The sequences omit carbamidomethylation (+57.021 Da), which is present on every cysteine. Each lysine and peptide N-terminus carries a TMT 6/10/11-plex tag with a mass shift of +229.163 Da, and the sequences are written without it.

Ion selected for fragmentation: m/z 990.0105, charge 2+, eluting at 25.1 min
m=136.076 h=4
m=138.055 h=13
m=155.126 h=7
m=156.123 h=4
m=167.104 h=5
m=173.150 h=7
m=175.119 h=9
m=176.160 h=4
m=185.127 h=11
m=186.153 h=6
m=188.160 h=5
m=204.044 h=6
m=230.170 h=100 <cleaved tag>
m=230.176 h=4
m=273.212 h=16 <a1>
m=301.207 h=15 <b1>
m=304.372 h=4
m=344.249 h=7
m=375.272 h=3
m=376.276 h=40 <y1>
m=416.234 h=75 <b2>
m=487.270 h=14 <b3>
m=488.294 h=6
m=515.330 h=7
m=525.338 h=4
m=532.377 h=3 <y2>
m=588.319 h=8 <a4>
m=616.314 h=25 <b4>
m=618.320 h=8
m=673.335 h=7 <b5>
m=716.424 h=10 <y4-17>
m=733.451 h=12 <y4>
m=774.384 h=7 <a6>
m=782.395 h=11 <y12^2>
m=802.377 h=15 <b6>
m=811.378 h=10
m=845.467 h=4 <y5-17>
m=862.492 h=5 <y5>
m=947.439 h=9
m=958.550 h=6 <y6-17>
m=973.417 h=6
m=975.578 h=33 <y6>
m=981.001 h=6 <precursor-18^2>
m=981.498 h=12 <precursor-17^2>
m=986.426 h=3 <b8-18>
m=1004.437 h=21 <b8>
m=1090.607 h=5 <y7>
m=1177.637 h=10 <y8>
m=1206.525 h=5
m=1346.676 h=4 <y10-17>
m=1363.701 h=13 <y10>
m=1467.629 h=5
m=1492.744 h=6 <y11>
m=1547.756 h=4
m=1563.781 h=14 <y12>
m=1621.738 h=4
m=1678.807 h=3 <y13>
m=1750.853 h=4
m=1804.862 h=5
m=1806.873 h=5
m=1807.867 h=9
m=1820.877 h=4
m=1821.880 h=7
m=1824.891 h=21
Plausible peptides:
* ADAEGESDLENSRK (prob. 99%)
Modified residues: only the fixed ones
Formula: C75[13C]8H137N21[15N]2O32
Calculated mass: 1978.0009 Da
Explained intensity: 69%
Bond coverage: 12 of 13
From protein: Talin-1 (TLN1, Q9Y490)
Organism: Homo sapiens
Measured neutral mass: 1978.006 Da
Stretches of unproven order: N11-S12

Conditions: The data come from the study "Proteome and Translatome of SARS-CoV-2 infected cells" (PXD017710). The biological source of the sample is Homo sapiens. Conditions of this sample: run type: fraction series; material: cells; fraction: 1. Digestion enzyme: trypsin. Fragmentation by HCD; spectra measured on Q Exactive HF.